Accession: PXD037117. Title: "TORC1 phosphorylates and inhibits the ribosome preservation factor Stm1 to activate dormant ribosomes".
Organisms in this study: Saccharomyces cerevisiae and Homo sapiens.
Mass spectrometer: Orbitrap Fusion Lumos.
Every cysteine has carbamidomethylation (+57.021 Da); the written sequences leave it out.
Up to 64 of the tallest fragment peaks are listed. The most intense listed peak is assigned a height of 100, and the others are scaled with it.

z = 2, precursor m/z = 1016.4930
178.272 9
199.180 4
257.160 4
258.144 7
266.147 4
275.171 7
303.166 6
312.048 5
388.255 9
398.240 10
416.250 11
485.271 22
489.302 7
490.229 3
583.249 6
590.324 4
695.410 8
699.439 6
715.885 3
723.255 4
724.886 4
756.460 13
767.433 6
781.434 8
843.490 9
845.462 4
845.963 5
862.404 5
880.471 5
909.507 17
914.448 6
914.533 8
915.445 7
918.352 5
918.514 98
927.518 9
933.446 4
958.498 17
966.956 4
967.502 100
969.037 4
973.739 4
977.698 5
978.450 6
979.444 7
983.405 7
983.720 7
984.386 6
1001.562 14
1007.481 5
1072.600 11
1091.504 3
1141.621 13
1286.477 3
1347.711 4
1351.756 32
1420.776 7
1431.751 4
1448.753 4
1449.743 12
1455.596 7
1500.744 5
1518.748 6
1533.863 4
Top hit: SSKIS[+79.9663]PLS[+79.9663]ASASGPLTLQK (99%)
Theoretical neutral mass: 2030.9691 Da | Mass error: +1.2 ppm | Explained intensity: 53% | Cleavages seen: 12 of 18 | Neutral mass: 2030.971 Da | Order taken from the database: S1-K3, P6-S8, P14-L15, Q18-K19
Interpreted peaks:
257.160	y2-H2O
258.144	y2-NH3
275.171	y2
303.166	b3
388.255	y3
398.240	b4-H2O
416.250	b4
485.271	b5-H3PO4
489.302	y4
583.249	b5
695.410	b7-H3PO4
699.439	y6
756.460	y7
843.490	y8
862.404	b8-H3PO4
880.471	y17-H3PO4 2+
914.533	y9
933.446	b9-H3PO4
967.502	prec-H3PO4 2+
1001.562	y10
1007.481	prec-H2O 2+
1072.600	y11
1091.504	b11-H3PO4
1141.621	y12-H3PO4
1351.756	y14-H3PO4
1449.743	y14
1518.748	y15-H3PO4